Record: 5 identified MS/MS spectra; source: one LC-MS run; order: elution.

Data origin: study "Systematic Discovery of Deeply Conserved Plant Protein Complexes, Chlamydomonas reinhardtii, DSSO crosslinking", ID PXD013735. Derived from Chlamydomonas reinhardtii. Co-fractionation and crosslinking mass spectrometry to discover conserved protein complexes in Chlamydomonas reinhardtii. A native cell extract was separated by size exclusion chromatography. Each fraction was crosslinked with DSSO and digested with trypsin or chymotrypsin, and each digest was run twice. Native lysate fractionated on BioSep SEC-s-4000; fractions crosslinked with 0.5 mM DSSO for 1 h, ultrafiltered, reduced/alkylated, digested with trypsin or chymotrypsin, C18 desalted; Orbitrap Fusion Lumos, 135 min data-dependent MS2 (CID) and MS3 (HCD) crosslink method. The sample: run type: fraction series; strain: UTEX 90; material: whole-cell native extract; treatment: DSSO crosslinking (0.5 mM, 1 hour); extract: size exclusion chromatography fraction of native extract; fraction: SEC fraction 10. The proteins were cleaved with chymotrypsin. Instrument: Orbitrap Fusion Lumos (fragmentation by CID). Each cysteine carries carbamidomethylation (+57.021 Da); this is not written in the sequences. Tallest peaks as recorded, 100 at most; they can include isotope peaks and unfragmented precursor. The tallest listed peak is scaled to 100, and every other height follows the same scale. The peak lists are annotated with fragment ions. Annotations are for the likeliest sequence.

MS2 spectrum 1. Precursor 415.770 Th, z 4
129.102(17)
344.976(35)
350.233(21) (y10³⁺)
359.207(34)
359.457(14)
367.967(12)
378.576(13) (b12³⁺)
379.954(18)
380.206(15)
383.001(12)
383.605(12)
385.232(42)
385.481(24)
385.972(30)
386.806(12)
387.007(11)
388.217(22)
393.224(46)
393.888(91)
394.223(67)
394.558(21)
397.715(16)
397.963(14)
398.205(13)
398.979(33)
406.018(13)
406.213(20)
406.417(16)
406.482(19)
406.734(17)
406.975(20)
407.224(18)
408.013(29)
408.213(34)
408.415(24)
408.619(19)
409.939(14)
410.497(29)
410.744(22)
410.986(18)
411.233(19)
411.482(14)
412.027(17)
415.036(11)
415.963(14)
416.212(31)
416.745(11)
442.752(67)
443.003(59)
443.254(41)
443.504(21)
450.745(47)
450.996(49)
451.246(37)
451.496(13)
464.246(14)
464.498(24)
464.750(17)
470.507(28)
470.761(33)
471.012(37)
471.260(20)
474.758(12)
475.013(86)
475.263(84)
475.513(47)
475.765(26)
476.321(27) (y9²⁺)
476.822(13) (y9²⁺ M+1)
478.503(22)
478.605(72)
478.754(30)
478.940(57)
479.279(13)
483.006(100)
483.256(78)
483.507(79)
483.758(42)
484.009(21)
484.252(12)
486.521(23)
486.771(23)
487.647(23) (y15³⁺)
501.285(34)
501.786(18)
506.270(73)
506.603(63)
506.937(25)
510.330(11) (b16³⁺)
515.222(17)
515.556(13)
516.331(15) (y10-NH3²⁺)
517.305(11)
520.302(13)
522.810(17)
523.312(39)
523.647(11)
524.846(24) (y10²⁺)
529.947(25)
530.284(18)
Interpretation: AKAKAAAPPAKKPIGKL [90%]
Chemical formula: C77H138N22O18; Explained intensity: 5%; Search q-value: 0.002; From protein: SAM-dependent MTase RsmB/NOP-type domain-containing protein (CHLRE_06g273413v5, A0A2K3DNJ8); Organism: Chlamydomonas reinhardtii

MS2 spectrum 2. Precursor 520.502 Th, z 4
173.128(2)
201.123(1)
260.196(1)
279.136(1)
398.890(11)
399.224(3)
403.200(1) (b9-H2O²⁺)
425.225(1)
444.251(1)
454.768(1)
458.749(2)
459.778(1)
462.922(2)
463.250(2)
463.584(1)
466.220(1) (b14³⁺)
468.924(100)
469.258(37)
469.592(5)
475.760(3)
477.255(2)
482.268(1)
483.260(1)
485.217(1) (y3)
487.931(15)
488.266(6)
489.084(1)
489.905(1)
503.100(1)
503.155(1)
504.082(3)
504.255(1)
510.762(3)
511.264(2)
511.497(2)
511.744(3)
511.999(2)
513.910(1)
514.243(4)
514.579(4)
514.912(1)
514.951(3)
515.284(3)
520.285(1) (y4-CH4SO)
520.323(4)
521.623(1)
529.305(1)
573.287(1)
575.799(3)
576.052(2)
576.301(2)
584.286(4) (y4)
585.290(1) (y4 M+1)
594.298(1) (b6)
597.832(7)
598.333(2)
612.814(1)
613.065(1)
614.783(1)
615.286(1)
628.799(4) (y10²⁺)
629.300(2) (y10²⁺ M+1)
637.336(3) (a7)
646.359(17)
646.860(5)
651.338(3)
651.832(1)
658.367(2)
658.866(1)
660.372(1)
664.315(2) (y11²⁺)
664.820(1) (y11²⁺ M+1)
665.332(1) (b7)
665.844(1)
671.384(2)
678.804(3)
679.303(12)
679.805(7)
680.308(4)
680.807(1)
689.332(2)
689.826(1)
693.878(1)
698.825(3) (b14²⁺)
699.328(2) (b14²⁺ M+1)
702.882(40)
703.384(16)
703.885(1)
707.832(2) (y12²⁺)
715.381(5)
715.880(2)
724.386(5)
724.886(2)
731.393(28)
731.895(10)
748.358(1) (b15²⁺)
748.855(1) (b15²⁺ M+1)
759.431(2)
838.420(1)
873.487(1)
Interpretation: AGNHTLASASEKDNVVRM[Oxidation]Y [90%]
Chemical formula: C86H139N27O31S; Explained intensity: 7%; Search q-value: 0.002

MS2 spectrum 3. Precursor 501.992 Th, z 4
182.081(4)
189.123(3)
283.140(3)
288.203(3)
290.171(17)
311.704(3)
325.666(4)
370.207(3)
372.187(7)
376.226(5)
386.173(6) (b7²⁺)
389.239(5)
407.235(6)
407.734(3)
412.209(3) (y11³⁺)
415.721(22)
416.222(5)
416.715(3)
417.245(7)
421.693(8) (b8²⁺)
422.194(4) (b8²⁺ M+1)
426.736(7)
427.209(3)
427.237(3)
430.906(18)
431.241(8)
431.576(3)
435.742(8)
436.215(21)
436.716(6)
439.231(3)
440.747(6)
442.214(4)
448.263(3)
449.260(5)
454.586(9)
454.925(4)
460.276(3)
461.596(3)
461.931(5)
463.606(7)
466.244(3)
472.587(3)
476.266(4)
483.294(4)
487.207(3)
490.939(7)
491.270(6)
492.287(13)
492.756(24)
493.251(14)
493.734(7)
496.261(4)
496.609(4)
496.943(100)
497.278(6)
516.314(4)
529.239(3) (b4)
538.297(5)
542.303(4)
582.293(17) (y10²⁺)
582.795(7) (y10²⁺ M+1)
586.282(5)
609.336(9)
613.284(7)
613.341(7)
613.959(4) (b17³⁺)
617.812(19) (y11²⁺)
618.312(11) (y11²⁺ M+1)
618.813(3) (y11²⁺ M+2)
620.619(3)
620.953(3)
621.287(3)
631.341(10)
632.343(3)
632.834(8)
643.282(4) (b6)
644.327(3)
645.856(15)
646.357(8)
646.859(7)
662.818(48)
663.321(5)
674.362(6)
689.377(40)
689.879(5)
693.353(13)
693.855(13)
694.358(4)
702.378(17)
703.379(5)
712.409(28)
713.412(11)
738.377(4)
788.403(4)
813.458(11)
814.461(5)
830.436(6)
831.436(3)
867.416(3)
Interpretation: HYVEGGQAGNREDKINAF [90%]
Chemical formula: C86H129N27O29; Explained intensity: 10%; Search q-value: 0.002; From protein: 60S ribosomal protein L7 (CHLRE_12g537800v5, A0A2K3D598); Organism: Chlamydomonas reinhardtii

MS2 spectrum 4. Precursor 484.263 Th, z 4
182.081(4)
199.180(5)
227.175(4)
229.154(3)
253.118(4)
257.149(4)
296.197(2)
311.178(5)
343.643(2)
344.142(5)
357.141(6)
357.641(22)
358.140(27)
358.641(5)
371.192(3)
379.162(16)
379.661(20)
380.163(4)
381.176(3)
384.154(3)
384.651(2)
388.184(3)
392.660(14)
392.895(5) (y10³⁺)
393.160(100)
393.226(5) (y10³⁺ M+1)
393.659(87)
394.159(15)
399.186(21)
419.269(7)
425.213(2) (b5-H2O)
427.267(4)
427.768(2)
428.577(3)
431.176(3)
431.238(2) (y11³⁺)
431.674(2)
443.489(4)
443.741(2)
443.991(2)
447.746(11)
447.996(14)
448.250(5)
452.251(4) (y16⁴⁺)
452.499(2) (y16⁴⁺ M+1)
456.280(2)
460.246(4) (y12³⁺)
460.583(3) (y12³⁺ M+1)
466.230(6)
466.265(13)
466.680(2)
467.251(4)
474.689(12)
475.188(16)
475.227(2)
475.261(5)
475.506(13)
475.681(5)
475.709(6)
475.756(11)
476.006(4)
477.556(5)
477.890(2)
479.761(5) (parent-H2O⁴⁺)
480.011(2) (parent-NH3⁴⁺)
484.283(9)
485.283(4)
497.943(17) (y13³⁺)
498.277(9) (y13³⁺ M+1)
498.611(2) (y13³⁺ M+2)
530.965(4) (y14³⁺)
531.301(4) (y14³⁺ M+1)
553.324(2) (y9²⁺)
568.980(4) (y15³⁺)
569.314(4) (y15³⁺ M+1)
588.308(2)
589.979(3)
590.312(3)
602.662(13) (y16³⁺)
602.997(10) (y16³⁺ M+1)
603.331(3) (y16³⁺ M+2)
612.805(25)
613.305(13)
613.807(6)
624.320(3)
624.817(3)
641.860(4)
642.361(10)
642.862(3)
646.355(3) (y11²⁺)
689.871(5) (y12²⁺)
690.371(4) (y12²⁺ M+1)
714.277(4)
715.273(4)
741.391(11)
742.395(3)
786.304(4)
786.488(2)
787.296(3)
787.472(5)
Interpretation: GATNVLSDAEVREGIKKF [90%]
Chemical formula: C84H140N24O28; Explained intensity: 15%; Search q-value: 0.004; From protein: Glutaredoxin domain-containing protein (CHLRE_07g325600v5, A0A2K3DJC9); Organism: Chlamydomonas reinhardtii

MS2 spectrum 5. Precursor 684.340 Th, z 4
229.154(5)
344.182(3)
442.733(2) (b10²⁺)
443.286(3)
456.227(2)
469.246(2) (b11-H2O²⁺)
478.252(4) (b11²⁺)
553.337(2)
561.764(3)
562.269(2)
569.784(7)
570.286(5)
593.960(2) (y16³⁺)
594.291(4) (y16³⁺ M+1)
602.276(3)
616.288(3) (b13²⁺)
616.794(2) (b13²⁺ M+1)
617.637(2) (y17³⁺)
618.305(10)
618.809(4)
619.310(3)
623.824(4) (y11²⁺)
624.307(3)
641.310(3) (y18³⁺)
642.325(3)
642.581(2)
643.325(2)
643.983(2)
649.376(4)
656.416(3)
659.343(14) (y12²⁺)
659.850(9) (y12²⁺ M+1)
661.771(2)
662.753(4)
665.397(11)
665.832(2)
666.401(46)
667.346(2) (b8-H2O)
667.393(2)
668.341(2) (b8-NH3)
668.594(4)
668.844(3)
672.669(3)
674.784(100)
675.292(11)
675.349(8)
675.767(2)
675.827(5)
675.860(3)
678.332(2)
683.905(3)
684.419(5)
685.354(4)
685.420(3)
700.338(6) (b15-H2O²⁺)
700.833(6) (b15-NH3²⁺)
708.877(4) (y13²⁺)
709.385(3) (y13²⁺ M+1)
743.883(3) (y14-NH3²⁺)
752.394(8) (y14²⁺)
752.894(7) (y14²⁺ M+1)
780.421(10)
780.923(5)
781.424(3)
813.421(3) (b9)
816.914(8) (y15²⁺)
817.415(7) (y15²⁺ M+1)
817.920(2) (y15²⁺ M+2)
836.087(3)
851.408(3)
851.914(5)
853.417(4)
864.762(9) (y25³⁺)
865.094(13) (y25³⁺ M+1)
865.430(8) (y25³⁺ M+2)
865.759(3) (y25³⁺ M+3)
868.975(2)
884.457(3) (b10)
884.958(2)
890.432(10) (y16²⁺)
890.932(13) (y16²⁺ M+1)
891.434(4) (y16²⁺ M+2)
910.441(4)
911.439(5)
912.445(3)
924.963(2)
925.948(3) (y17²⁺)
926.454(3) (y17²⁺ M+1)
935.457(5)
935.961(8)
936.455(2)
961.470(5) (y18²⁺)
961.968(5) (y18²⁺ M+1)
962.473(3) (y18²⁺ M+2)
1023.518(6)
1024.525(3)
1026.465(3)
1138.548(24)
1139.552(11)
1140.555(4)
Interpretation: AASNAKAAQAAM[Oxidation]ESVAEAVEEAKPARF [90%]
Chemical formula: C115H188N34O41S; Explained intensity: 32%; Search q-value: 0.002; From protein: Methyl-accepting transducer domain-containing protein (CHLRE_07g334900v5, A0A2K3DK43); Organism: Chlamydomonas reinhardtii